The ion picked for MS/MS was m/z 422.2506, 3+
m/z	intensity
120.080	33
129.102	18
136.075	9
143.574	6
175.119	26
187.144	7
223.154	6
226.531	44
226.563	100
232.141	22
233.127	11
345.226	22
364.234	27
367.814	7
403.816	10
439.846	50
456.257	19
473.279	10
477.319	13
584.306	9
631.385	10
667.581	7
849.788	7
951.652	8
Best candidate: LLHIVTDQIGR (firm, 99%)
Modifications: none | Bond coverage: 6 of 10 | Source protein: Rab-GAP TBC domain-containing protein (FOMPIDRAFT_1023536, S8FRZ0) | Observed mass: 1263.730 Da | Order not shown by the fragments: L1-H3, V5-D7
Identified fragments: 364.234 = b3, 175.119 = y1, 232.141 = y2, 345.226 = y3, 456.257 = y4-NH3, 477.319 = b4, 473.279 = y4

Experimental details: Material from Fomitopsis pinicola was analysed. Protein digestion was performed with trypsin. The instrument in this experiment was Orbitrap Exploris 480.